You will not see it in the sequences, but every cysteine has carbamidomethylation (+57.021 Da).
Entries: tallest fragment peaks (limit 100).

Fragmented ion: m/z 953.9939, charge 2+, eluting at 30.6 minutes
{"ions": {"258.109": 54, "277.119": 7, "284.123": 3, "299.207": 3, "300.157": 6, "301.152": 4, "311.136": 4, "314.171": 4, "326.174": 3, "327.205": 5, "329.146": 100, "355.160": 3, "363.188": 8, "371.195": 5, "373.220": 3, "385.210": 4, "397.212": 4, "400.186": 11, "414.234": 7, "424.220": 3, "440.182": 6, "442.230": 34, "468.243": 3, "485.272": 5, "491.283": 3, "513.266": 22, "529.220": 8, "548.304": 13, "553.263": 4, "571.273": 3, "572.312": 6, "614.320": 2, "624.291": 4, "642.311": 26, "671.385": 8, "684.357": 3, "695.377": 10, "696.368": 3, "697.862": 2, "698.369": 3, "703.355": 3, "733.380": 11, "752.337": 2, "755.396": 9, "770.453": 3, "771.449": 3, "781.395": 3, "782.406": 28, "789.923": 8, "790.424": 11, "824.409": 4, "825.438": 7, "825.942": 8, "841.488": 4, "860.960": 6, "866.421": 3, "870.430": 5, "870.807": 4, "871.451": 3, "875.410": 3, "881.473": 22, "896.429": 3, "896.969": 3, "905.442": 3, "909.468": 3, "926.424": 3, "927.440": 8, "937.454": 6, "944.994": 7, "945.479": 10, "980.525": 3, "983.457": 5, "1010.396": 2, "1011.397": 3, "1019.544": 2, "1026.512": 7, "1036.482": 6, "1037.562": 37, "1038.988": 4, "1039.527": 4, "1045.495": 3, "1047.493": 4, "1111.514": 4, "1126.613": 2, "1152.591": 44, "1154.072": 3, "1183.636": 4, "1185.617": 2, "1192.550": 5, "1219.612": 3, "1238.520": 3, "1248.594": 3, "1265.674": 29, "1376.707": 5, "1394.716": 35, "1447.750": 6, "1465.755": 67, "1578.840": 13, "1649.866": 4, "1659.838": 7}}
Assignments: 329.146 b4 | 1465.755 y14 | 258.109 b3 | 1152.591 y11 | 1037.562 y10 | 1394.716 y13 | 442.230 b5 | 1265.674 y12 | 782.406 y7 | 642.311 b7 | 881.473 y8 | 513.266 b6 | 1578.840 y15 | 548.304 y5 | 790.424 y15++ 13C | 733.380 y14++ | 945.479 prec-NH3++ | 695.377 y6 | 755.396 b8 | 825.942 y16++ 13C | 927.440 b10 | 789.923 y15++ | 363.188 y3 | 1659.838 b17 | 414.234 a5 | 1026.512 b11 | 944.994 prec-H2O++ | 825.438 y16++ | 860.960 y17++ | 1447.750 y14-H2O | 1376.707 y13-H2O | 327.205 int. AAAI | 485.272 a6 | 371.195 int. DGVV | 385.210 int. AIAE | 301.152 a4 | 311.136 b4-H2O | 1649.866 y16 | 314.171 int. IAE | 424.220 b5-H2O | 491.283 y4 | 698.369 y13++ 13C | 1019.544 y10-H2O | 697.862 y13++
Likeliest peptide: DAAAIAEIDGVVSFGKDTK
Estimated probability: 0.99
Alternatives: n/a
Calculated mass: 1905.9684 Da; Mass error: +2.6 ppm; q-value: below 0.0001; Protein match: DNA-directed RNA polymerase subunit beta' (rpoC, Q1D7U2); Protein positions: 1138-1156; Protein's organism: Myxococcus xanthus; Order not shown by the fragments: D1-A2, T18-K19

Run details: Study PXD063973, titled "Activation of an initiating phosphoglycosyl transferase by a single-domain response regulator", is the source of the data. This sample is of Myxococcus xanthus DK 1622 origin. The sample: strain: DK1622 background; material: cells. The peptides result from digestion with trypsin. Fragmentation was carried out by HCD, with Orbitrap Exploris 480 as the instrument.